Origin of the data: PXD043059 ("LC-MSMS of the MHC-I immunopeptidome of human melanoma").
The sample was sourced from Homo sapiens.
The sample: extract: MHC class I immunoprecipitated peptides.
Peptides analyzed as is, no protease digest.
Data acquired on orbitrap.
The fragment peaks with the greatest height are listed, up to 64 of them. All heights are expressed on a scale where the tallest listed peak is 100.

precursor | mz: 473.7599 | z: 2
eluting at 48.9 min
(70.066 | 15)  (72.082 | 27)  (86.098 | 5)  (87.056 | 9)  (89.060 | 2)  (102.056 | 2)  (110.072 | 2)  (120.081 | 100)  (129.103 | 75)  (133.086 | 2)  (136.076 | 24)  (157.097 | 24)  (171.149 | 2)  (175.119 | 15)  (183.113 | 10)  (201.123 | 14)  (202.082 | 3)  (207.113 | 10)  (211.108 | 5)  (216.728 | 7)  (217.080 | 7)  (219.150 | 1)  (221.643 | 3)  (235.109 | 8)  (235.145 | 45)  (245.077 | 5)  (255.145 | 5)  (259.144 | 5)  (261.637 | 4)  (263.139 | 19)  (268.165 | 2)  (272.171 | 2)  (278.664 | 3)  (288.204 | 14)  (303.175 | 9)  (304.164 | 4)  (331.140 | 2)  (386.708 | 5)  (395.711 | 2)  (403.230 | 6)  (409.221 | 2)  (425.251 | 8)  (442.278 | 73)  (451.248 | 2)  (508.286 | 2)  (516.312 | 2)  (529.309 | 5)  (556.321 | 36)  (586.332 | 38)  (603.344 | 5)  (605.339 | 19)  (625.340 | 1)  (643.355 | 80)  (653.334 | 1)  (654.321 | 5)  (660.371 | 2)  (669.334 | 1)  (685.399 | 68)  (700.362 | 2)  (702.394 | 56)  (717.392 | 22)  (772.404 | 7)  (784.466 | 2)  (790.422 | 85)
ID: GVFSNPAVR
Conf.: 98%
Close rivals: -
Calculated mass: 945.5032 Da; Error: +2.1 ppm; Share of listed intensity explained: 58%; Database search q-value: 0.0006; Species: Homo sapiens; Residues whose order the peaks leave open: G1-V2, P6-V8
Peak labels:
175.12  y1
442.28  y4
221.64  y4(2+)
556.32  y5
278.66  y5(2+)
643.36  y6
790.42  y7
395.71  y7(2+)
157.10  b2
304.16  b3
772.40  b8
425.25  y4-NH3
625.34  y6-H2O
386.71  y7-H2O(2+)
129.10  a2
202.08  internal-SN
207.11  internal-FS-CO
235.11  internal-FS
268.17  internal-PAV
70.07  Imm-P
72.08  Imm-V
87.06  Imm-N
120.08  Imm-F
Likely interfering peptide: YVVGGSIPR, 2+, precursor 474.27. Ions: b2 263.14, y2 272.17, y5 529.31, y6 586.33, y7 685.40, y8 784.47